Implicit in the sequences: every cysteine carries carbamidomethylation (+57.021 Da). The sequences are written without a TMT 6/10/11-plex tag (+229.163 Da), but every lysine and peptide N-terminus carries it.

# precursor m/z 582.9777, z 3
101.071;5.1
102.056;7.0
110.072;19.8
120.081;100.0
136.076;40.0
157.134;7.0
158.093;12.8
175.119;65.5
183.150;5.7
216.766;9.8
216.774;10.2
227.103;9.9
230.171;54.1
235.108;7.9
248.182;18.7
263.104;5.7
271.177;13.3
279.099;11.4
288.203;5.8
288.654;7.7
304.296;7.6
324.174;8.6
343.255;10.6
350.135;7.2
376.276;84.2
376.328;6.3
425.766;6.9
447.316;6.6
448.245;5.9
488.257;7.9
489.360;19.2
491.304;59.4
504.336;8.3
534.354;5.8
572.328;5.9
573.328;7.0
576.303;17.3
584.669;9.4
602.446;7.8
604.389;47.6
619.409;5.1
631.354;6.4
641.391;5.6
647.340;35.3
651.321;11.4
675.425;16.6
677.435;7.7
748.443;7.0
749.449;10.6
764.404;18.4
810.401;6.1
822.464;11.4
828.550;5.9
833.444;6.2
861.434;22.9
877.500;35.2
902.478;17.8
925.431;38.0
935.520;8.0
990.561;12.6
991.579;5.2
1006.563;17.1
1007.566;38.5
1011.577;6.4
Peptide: M(ox)AQAYDFALDK - firm
Formula: C73[13C]8H125N15[15N]2O23S
Mass error: +2.8 ppm
Bond coverage: 9 of 10
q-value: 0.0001
Observed mass: 1745.911 Da
Order not shown by the fragments: M1-A2
Marked peaks: 376.276 y1; 491.304 y2; 604.389 y3; 675.425 y4; 448.245 b2; 576.303 b3; 647.340 b4; 810.401 b5; 925.431 b6; 861.434 b6-CH4SO; 235.108 int(AY); 263.104 int(DF); 279.099 int(YD); 350.135 int(AYD); 101.071 immonium Q; 120.081 immonium F; 136.076 immonium Y; 230.171 whole tag

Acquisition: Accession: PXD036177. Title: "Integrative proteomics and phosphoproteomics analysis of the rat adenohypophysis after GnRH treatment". The sample material stems from Rattus norvegicus. Sample conditions: material: adenohypophysis; multiplexed conditions: negative control and GnRH (gonadorelin) treated. Proteolysis: trypsin. The peptide ions were fragmented by HCD; the mass spectrometer was Q Exactive HF.